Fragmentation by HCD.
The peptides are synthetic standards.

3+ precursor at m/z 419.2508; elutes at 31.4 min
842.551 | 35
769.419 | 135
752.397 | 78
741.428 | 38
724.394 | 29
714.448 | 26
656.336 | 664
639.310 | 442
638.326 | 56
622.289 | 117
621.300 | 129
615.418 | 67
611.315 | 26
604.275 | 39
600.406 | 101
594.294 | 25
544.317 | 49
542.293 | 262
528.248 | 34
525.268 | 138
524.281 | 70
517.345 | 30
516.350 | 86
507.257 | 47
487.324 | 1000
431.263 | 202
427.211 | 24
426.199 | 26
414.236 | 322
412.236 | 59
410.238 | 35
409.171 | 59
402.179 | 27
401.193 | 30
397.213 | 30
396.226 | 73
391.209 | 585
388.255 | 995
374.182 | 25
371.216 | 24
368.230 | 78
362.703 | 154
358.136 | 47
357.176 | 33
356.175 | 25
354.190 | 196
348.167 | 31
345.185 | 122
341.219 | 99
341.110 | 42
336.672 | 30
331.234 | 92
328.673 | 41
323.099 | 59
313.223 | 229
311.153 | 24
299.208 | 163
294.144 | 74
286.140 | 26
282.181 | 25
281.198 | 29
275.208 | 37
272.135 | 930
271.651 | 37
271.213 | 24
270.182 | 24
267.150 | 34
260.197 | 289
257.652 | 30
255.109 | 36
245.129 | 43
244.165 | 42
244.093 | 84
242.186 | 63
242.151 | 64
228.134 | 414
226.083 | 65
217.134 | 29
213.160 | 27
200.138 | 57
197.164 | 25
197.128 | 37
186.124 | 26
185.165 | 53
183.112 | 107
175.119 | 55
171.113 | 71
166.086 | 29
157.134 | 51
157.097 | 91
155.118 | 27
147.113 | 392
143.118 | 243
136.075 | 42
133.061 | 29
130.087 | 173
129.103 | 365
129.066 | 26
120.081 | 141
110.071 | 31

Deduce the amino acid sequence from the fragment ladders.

For the precursor at m/z 419.2508 in charge state 3+, the neutral mass is 1254.731 Da.

y series, C-terminal end first, starting from the mass of water plus a proton (19.018):
y1 147.113: +128.095 = K
y2 260.197: +113.084 = L/I
y3 331.234: +71.037 = A
y4 388.255: +57.021 = G
y5 487.324: +99.069 = V
y6 600.406: +113.082 = L/I
y7 714.448: +114.042 = N
Gap between the last y ion and the whole peptide (MH+): 541.29 = an open gap

Here is the b series, read from the N-terminus and starting from a proton (1.007):
b2 186.124: +185.117 = perhaps G + K (order unknown)
b3 299.208: +113.084 = L/I
b4 414.236: +115.028 = D
b5 542.293: +128.057 = Q
b6 656.336: +114.043 = N
b7 769.419: +113.083 = L/I

The steps fix (185.117 Da)LDQNLVGALK, where a mass stands for residues that they leave open. L stands for leucine or isoleucine, which have the same mass.

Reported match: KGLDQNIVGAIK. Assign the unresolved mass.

The gap of 185.117 is KG, calculated 185.116.
Calculated mass 1254.730 Da; observed 1254.731 Da.

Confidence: 99%
Fragment annotation:
- y5, 487.32
- y4, 388.26
- b6, 656.34
- b6-NH3, 639.31
- NI internal, 228.13
- y1, 147.11
- y1-H2O, 129.10
- b4, 414.24
- y2, 260.20
- b5, 542.29
- GL-CO internal, 143.12
- y3-H2O, 313.22
- y1-NH3, 130.09
- b3, 299.21
- b5-NH3, 525.27
- b7, 769.42
- y6, 600.41
- IVGA internal, 341.22
- y3, 331.23
- VG internal, 157.10
- DQ internal, 244.09
- b7-NH3, 752.40
- b4-H2O, 396.23
- GL internal, 171.11
- b5-H2O, 524.28
- GAI internal, 242.15
- y2-H2O, 242.19
- NI-CO internal, 200.14
- b6-H2O, 638.33
- IV-CO internal, 185.17
- DQN internal, 358.14
- y5²⁺, 244.17
- b6²⁺, 328.67
- a7, 741.43
- b5²⁺, 271.65
- LDQ internal, 357.18
- b4-NH3, 397.21
- b3-H2O, 281.20
- IV internal, 213.16
- b2, 186.12
- GLD internal, 286.14
- y7, 714.45
- GA internal, 129.07
- b3-NH3, 282.18
- a3, 271.21
- IVG internal, 270.18